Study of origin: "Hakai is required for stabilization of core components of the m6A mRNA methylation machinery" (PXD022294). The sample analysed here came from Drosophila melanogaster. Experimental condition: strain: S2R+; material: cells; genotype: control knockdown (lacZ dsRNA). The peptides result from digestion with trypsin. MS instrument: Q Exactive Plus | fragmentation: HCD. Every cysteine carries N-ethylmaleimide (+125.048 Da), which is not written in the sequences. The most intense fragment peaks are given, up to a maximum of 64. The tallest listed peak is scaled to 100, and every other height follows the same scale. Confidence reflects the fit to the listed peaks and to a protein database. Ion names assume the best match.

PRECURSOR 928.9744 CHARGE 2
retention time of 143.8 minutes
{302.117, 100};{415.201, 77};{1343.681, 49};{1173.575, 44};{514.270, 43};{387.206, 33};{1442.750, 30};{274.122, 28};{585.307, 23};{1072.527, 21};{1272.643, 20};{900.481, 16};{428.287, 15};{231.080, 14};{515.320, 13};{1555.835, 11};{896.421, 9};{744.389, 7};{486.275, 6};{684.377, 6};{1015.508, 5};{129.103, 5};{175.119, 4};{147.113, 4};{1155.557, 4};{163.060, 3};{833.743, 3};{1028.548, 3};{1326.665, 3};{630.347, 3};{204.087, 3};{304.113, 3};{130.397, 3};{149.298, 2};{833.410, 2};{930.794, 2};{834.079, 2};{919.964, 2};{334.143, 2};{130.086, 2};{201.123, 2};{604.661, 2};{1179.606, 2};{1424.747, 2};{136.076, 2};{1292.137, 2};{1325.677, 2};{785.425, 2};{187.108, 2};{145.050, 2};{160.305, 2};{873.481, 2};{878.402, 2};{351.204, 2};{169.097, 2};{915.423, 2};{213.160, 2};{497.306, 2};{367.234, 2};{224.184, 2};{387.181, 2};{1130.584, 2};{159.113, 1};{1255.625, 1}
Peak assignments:
147.113	y1 +K
428.287	y4 +PAL
515.320	y5 +S
630.347	y6 +D
744.389	y7 +N
900.481	y9 +GV
1015.508	y10 +D
1072.527	y11 +G
1173.575	y12 +T
1272.643	y13 +V
1343.681	y14 +A
1442.750	y15 +V
1555.835	y16 +I
231.080	b2 +[Acetyl]-MG
302.117	b3 +A
415.201	b4 +I
514.270	b5 +V
585.307	b6 +A
684.377	b7 +V
785.425	b8 +T
129.103	y1-H2O
130.086	y1-NH3
497.306	y5-H2O
1155.557	y12-H2O
1255.625	y13-NH3
1325.677	y14-H2O
1326.665	y14-NH3
1424.747	y15-H2O
274.122	a3
387.206	a4
486.275	a5
919.964	precursor-H2O^2
169.097	int. PA
201.123	int. VT
213.160	int. IV
Potential peptides:
#1 [Acetyl]-MGAIVAVTGDGVNDSPALK (90%)
Mods: acetylation on the N-terminus
Error: -0.4 ppm
Explained intensity: 89%
Bond coverage: 14 of 18
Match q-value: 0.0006
Order taken from the database: M1-G2, G11-V12, P16-L18